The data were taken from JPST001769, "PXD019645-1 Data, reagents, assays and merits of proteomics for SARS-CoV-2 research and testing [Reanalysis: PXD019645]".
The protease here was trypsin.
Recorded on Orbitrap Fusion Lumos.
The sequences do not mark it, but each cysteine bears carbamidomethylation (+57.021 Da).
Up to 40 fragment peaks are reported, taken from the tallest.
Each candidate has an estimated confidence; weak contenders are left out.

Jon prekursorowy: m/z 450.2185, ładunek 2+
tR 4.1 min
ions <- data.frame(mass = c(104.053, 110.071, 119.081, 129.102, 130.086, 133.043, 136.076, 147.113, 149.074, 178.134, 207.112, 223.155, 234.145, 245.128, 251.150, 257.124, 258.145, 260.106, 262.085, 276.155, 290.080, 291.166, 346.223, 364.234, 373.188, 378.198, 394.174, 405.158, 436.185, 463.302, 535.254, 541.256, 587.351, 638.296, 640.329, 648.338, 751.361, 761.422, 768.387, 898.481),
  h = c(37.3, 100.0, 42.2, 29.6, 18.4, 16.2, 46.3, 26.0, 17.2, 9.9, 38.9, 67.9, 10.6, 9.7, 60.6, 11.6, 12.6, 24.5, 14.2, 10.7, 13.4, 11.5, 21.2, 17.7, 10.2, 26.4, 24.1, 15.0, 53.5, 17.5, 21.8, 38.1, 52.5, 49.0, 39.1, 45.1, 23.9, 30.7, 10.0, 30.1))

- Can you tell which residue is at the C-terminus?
  K = lysine.

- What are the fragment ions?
  147.113 = y(1) +K; 234.145 = y(2) +S; 291.166 = y(3) +G; 378.198 = y(4) +S; 541.256 = y(5) +Y; 640.329 = y(6) +V; 768.387 = y(7) +Q; 260.106 = b(2) +MQ; 129.102 = y(1)-H2O; 130.086 = y(1)-NH3; 751.361 = y(7)-NH3; 104.053 = Imm-M; 136.076 = Imm-Y

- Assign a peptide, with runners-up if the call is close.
  MQVYSGSK, 99%
Probable second peptide in the scan: HLLVCEK [z=2] - 251.150 = b(2); 276.155 = y(2); 364.234 = b(3); 436.185 = y(3); 463.302 = b(4); 535.254 = y(4); 648.338 = y(5); 761.422 = y(6)